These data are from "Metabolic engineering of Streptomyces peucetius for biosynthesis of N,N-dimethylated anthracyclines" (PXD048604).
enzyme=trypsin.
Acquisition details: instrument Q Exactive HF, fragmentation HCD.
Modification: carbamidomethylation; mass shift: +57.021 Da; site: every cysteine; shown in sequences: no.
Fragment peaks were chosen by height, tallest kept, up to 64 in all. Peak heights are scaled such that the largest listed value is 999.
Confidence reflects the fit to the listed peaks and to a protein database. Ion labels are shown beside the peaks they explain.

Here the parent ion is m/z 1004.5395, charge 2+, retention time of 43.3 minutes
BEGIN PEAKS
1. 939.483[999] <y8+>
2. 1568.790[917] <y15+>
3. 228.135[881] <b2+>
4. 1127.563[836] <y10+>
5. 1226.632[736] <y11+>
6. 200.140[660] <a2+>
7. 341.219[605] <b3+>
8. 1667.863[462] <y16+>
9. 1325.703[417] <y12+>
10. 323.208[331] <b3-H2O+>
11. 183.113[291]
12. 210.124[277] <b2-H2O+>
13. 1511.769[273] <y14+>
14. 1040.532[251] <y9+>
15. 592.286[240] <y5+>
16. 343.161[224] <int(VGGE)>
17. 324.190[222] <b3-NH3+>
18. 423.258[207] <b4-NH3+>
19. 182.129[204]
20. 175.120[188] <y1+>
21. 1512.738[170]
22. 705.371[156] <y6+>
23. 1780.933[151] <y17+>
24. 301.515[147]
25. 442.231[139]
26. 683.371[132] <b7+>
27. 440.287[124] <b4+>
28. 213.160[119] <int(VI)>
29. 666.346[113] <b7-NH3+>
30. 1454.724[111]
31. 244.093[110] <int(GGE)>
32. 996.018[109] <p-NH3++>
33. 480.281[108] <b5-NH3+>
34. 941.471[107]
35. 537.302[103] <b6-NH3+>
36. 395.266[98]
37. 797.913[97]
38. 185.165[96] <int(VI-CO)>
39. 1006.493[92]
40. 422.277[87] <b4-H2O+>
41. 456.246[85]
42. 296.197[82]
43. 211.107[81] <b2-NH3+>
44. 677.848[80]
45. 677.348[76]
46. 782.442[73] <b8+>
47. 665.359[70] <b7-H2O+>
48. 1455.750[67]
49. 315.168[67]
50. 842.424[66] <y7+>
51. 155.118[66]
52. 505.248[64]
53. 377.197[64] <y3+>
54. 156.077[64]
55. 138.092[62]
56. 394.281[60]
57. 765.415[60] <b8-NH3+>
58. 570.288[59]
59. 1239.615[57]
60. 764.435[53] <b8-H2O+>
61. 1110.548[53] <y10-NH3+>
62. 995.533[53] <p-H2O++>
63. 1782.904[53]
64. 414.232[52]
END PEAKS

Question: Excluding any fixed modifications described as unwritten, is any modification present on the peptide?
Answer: No reportable modification.

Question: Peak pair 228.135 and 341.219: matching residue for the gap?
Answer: The gap comes to 113.084. The residue that fits is leucine or isoleucine (L/I), residue mass 113.084.

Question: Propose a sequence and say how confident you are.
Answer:
#1 QVIVGGEVVSTPHLSQAMR	0.99

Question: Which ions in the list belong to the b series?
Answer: b2, b3, b4, b7 and b8.

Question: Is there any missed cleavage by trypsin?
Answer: No site was missed.

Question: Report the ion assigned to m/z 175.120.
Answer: m/z 175.120 is due to y1+, that is, the last residue (R), charge 1+.